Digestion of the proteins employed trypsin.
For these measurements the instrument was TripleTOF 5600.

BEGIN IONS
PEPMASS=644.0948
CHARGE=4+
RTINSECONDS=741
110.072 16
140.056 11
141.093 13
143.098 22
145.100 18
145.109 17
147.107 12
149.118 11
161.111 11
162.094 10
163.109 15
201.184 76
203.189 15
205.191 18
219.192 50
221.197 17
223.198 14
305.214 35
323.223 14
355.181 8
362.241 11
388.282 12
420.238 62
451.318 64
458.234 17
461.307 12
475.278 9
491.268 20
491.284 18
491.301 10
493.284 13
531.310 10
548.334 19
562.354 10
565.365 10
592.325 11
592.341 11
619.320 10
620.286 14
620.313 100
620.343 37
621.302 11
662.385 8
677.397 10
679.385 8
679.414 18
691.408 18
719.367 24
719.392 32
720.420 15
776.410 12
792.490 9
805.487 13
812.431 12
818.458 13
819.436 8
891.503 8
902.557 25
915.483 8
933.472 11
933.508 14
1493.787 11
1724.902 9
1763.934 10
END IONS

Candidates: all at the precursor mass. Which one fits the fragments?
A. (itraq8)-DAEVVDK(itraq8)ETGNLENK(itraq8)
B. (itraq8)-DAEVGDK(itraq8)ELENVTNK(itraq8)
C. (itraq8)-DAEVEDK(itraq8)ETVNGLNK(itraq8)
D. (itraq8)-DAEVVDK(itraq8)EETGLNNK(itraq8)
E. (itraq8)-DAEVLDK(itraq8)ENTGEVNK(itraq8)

Pick D, (itraq8)-DAEVVDK(itraq8)EETGLNNK(itraq8). Matched b and y fragment ions: 8 for A, 8 for B, 7 for C, 12 for D and 6 for E.

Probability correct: 99%
Ion assignments: 305.21: tag ion, 420.24: b(1), 451.32: y(1), 491.28: b(2), 548.33: y(2)-NH3, 565.37: y(2), 592.33: a(3), 620.31: b(3), 662.39: y(3)-NH3, 679.41: y(3), 719.39: b(4), 792.49: y(4), 812.43: b(9)²⁺, 818.46: b(5), 915.48: b(6)-H2O, 933.47: b(6), 1724.90: b(10), 1763.93: b(11)-H2O